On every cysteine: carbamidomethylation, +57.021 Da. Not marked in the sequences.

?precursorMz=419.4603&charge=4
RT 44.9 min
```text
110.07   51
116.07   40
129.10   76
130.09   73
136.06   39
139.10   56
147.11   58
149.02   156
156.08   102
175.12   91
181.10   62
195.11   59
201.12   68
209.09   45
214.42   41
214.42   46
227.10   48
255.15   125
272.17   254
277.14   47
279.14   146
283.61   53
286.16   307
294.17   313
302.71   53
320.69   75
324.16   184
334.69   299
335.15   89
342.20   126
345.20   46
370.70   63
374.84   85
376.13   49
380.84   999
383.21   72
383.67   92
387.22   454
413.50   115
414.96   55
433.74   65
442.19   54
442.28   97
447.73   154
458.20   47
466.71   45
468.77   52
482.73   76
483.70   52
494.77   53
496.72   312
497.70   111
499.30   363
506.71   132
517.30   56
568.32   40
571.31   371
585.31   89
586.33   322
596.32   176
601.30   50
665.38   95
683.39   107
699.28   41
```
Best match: RHPPT(+79.97)PPEPSGGLPR
Est. probability: 99%
Modified residues: phosphorylation on T5 | Formula: C70H112N23O23P | Precursor mass error: +4.9 ppm | Backbone bonds with an ion: 9 of 14 | Observed mass: 1673.812 Da
Interpreted peaks: b5-H3PO4 = 571.31, y5 = 499.30, y6 = 586.33, b2 = 294.17, b8²⁺ = 496.72, b5-H3PO4²⁺ = 286.16, b6-H3PO4²⁺ = 334.69, y2 = 272.17, internal-PPE = 324.16, b8-H3PO4²⁺ = 447.73, y7²⁺ = 342.20, y2-NH3 = 255.15, y7 = 683.39, y4 = 442.28, y7-H2O = 665.38, b6²⁺ = 383.67, y1 = 175.12, b5²⁺ = 335.15, b7-H3PO4²⁺ = 383.21, internal-PP = 195.11, precursor-H2O⁴⁺ = 414.96, y10-H2O²⁺ = 494.77, immonium H = 110.07, internal-PPT(+79.97) = 376.13, internal-PE = 227.10, b2-NH3 = 277.14, internal-PE-H2O = 209.09, internal-PPT(+79.97)PPE = 699.28, y6-H2O = 568.32

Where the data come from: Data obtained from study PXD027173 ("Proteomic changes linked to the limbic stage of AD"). Sample source (organism): Homo sapiens. Sample details: material: brain tissue, perirhinal cortex; clinical group: Alzheimer's disease (Braak stage III-IV); extract: Fe(III)-IMAC phosphopeptide enrichment. The protease used was trypsin. The measurements used Q Exactive HF as the mass spectrometer and HCD for fragmentation.